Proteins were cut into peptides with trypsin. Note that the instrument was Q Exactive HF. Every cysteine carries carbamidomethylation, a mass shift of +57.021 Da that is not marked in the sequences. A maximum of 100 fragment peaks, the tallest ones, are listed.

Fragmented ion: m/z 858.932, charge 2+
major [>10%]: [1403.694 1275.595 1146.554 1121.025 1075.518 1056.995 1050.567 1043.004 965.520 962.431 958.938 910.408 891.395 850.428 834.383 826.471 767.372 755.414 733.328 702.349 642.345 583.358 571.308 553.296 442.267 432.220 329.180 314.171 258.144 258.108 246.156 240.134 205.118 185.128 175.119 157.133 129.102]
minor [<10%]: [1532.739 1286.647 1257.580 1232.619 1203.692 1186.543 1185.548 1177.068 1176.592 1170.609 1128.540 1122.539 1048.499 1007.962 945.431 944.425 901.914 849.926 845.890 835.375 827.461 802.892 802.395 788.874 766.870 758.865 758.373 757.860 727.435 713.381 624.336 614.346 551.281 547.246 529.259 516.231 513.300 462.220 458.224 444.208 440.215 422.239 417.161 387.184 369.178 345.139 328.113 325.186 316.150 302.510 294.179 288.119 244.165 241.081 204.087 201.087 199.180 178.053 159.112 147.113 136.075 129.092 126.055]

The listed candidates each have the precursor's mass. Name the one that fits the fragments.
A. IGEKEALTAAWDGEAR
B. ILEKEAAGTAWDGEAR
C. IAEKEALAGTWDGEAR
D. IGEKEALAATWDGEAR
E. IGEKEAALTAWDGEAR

Answer: C

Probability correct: 99%
Peak assignments:
a2: 157.13
y1: 175.12
b2: 185.13
internal AE: 201.09
internal EK-18: 240.13
y2: 246.16
internal GEA: 258.11
internal EK: 258.14
b3: 314.17
internal AEK: 329.18
internal EKE-18: 369.18
internal EKE: 387.18
y4: 432.22
b4: 442.27
internal AEKE: 458.22
y10-18(2+): 529.26
y5: 547.25
b5-18: 553.30
b5: 571.31
a6: 614.35
b6-18: 624.34
b6: 642.35
y13(2+): 702.35
y6: 733.33
y14-18(2+): 757.86
y14(2+): 766.87
y14(2+) isotope: 767.37
y15(2+): 802.40
b8: 826.47
p-18(2+): 849.93
p-18(2+) isotope: 850.43
y8: 891.40
y9-18: 944.43
y9-18 isotope: 945.43
y9: 962.43
y10: 1075.52
y11-18: 1128.54
y11: 1146.55
b11: 1170.61
y12-18: 1257.58
y12: 1275.60
y13: 1403.69
y14: 1532.74